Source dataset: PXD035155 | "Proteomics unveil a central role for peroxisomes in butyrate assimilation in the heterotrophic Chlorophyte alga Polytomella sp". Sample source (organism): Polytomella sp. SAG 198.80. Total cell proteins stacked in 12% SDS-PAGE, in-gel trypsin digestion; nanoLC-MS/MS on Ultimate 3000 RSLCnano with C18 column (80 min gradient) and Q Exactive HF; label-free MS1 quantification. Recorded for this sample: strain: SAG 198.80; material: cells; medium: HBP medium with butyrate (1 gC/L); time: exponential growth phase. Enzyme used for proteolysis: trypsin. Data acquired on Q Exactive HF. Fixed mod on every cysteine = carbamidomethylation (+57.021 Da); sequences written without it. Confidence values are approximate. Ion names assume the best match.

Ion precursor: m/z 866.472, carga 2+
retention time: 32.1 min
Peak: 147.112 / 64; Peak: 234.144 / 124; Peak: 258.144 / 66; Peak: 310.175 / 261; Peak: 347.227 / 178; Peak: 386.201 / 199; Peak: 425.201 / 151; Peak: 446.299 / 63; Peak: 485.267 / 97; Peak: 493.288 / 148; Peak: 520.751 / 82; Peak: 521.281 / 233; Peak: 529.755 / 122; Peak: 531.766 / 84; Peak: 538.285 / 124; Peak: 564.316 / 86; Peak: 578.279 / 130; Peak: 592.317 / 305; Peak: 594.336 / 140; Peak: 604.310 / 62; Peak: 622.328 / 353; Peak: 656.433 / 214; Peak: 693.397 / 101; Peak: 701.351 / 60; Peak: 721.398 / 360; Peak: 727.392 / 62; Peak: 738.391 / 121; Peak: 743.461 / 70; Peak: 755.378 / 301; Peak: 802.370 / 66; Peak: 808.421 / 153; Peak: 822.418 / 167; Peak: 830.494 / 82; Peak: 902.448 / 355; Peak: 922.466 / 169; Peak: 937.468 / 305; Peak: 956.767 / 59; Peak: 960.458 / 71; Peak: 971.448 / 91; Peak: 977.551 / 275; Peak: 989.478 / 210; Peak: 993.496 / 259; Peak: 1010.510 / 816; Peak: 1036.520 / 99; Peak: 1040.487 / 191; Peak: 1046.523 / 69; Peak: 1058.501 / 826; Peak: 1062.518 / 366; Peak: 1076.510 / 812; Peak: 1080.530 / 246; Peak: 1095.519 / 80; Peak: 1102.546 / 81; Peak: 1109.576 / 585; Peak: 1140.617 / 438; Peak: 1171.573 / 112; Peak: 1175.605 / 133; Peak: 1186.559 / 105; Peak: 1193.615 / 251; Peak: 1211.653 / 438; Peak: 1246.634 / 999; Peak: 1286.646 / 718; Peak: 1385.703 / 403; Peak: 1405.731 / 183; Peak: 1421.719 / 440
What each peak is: {"147.11": "y1", "234.14": "y2", "347.23": "y3", "446.30": "y4", "656.43": "y6", "743.46": "y7", "830.49": "y8", "1140.62": "y10", "1211.65": "y11", "1405.73": "y13", "521.28": "b6", "592.32": "b7", "755.38": "b8", "902.45": "b9", "989.48": "b10", "1076.51": "b11", "1286.65": "b13", "1385.70": "b14", "1058.50": "b11-H2O", "529.76": "b11-H2O²⁺", "578.28": "b12-H2O²⁺", "493.29": "a6"}
Hits:
1. LAAAGHAYFSSPLVLSK (very strong, 99%)
PTMs: none | Chemical formula: C81H126N20O22 | Cleavages seen: 11 of 16 | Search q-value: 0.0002 | Protein: Malate dehydrogenase (PPAR00522_LOCUS4260, A0A6U0UL10) | Neutral mass: 1730.929 Da | Stretches of unproven order: L1-A4, G5-H6, P12-L13